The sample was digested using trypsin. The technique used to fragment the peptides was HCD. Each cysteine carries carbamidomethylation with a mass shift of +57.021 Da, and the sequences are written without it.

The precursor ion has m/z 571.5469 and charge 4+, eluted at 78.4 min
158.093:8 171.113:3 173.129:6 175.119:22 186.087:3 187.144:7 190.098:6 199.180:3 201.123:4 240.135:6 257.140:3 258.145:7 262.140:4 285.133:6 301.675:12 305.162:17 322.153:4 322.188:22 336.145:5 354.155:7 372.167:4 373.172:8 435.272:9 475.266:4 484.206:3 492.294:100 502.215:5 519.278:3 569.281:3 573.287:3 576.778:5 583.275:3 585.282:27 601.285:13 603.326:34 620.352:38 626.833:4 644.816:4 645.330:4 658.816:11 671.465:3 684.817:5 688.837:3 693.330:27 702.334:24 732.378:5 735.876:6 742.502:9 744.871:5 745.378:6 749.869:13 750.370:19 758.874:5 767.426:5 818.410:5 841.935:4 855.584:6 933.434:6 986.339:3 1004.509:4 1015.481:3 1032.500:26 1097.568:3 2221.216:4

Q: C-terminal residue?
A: Arginine [R].

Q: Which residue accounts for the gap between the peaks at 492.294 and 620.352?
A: The residue mass of glutamine (Q) is 128.059, which matches the gap of 128.058.

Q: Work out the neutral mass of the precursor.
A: From (m/z − 1.00728) × 4 we get 2282.158 Da.

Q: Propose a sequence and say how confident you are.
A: {"KEDEVFNAVHFSLFQGLFR": "high, 99%"}

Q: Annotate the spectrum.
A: 158.093 y1-NH3, 171.113 int AV, 173.129 int SL-CO, 175.119 y1, 186.087 int NA, 201.123 int SL, 240.135 b2-H2O, 257.140 int HF-CO, 258.145 b2, 285.133 int HF, 305.162 y2-NH3, 322.188 y2, 354.155 int HFS-H2O, 372.167 int HFS, 373.172 b3, 435.272 y3, 475.266 y4-NH3, 484.206 b4-H2O, 492.294 y4, 502.215 b4, 573.287 a5, 583.275 b5-H2O, 585.282 b10++, 601.285 b5, 603.326 y5-NH3, 620.352 y5, 658.816 b11++, 693.330 b12-H2O++, 702.334 b12++, 749.869 b13-H2O++, 750.370 b13-NH3++, 758.874 b13++, 767.426 y6, 933.434 b8, 1004.509 y17-H2O++, 1015.481 b9-NH3, 1032.500 b9

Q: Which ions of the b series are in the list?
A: b2, b3, b4, b5, b8, b9, b10, b11, b12 and b13.

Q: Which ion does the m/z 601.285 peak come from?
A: At m/z 601.285: b5, corresponding to the first 5 residues (KEDEV), charge 1+.

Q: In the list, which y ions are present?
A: y1, y2, y3, y4, y5 and y6.

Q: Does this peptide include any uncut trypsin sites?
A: It contains 1, located after K1.